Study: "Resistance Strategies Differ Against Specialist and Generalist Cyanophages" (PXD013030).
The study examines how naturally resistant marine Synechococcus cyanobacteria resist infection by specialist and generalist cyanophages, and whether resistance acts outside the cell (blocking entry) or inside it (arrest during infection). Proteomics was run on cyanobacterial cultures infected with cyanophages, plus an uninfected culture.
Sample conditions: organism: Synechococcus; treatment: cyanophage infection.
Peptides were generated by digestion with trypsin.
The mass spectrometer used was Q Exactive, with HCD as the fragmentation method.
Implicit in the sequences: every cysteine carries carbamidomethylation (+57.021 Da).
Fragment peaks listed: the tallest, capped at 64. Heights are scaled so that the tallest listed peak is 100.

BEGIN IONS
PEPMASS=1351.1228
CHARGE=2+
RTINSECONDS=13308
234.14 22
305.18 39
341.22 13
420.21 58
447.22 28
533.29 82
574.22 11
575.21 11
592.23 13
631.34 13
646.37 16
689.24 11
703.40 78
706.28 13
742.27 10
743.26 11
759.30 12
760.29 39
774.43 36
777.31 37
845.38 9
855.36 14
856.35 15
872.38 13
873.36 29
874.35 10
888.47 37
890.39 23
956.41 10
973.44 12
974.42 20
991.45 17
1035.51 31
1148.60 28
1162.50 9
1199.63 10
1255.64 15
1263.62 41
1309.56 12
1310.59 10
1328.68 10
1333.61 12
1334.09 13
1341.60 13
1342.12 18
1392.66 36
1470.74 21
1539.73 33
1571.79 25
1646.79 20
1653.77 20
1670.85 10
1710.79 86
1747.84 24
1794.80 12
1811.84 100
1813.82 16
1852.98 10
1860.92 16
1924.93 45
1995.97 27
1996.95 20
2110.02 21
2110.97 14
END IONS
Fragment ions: 234.14 y_2 +SK, 305.18 y_3 +A, 420.21 y_4 +D, 533.29 y_5 +L, 646.37 y_6 +I, 703.40 y_7 +G, 774.43 y_8 +A, 888.47 y_9 +N, 1035.51 y_10 +M[Oxidation], 1148.60 y_11 +L, 1263.62 y_12 +D, 1392.66 y_13 +E, 1539.73 y_14 +F, 1653.77 y_15 +N, 1710.79 y_16 +G, 1811.84 y_17 +T, 1924.93 y_18 +L, 1995.97 y_19 +A, 2110.02 y_20 +N, 592.23 b_6, 706.28 b_7 +N, 777.31 b_8 +A, 890.39 b_9 +L, 991.45 b_10 +T, 1162.50 b_12 +GN, 1309.56 b_13 +F, 1646.79 y_16-CH4SO, 1747.84 y_17-CH4SO, 1794.80 y_17-NH3, 1860.92 y_18-CH4SO, 574.22 b_6-H2O, 575.21 b_6-NH3, 759.30 b_8-H2O, 760.29 b_8-NH3, 872.38 b_9-H2O, 873.36 b_9-NH3, 973.44 b_10-H2O, 974.42 b_10-NH3, 1342.12 precursor-H2O++
Peptide: NSGEGFNALTGNFEDLM[Oxidation]NAGILDASK
ID confidence: confident, 99%
Modifications: oxidation on M17; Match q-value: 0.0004; Order not fixed by the main ion series: N1-F6, S25-K26